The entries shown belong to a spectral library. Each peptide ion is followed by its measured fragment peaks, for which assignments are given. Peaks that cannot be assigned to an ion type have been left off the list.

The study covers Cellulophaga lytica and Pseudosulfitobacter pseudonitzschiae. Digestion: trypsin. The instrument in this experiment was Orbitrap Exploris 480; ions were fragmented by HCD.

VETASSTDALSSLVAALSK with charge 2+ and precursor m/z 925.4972
	(129.103,24) (y1-H2O)
	(147.113,16) (y1)
	(173.093,14) (int(TA))
	(201.123,35) (a2)
	(213.160,15) (int(LV))
	(229.115,54) (b2)
	(234.145,30) (y2)
	(312.156,28) (b3-H2O)
	(330.167,40) (b3)
	(347.231,20) (y3)
	(383.194,31) (b4-H2O)
	(401.202,15) (b4)
	(418.267,27) (y4)
	(470.225,23) (b5-H2O)
	(489.304,44) (y5)
	(557.252,19) (b6-H2O)
	(588.372,27) (y6)
	(673.366,17) (y14-NH3++)
	(788.487,32) (y8)
	(802.432,16) (y17-H2O++)
	(875.525,100) (y9)
	(988.603,75) (y10)
	(1059.640,51) (y11)
	(1174.665,68) (y12)
	(1275.711,66) (y13)
	(1362.750,67) (y14)
	(1449.780,66) (y15)
	(1520.829,18) (y16)
Probability correct: 99%